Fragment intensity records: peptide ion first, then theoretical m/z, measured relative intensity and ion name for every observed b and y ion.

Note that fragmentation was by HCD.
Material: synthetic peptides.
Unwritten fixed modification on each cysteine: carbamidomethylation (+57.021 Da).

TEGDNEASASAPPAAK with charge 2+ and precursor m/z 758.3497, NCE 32
1285.602 (124) y14
1228.580 (23) y13
1113.553 (63) y12
1033.407 (18) b11
999.511 (105) y11
870.468 (370) y10
804.301 (12) b8
799.431 (404) y9
717.269 (20) b7
712.399 (183) y8
646.231 (61) b6
641.362 (211) y7
554.330 (132) y6
517.189 (30) b5
483.293 (999) y5
403.146 (69) b4
386.240 (140) y4
289.187 (18) y3
288.119 (64) b3
231.098 (185) b2
218.150 (47) y2
147.113 (36) y1

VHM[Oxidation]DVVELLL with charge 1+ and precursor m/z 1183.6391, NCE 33
1052.544 (170) b9
939.460 (499) b8
826.376 (645) b7
697.334 (530) b6
598.265 (999) b5
499.197 (880) b4
384.170 (402) b3
237.135 (733) b2

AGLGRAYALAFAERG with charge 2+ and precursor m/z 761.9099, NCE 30
1291.679 (448) b13
1162.637 (293) b12
1091.600 (333) b11
1068.547 (930) y10
997.510 (647) y9
944.531 (671) b10
873.494 (413) b9
834.447 (599) y8
763.410 (420) y7
760.410 (205) b8
724.394 (999) b14(2+)
689.373 (167) b7
650.326 (392) y6
612.828 (225) y11(2+)
579.289 (323) y5
472.769 (181) b10(2+)
455.272 (535) b5
432.220 (235) y4
361.183 (132) y3
242.150 (116) b3
232.140 (906) y2

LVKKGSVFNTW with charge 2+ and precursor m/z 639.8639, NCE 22
1066.568 (329) y9
973.583 (394) b9
938.473 (161) y8
859.540 (255) b8
810.378 (47) y7
712.472 (243) b7
583.322 (131) y10(2+)
567.256 (143) y4
537.819 (999) b10(2+)
533.788 (431) y9(2+)
487.295 (124) b9(2+)
469.350 (105) b4
420.188 (81) y3
306.145 (493) y2
213.160 (258) b2
205.097 (351) y1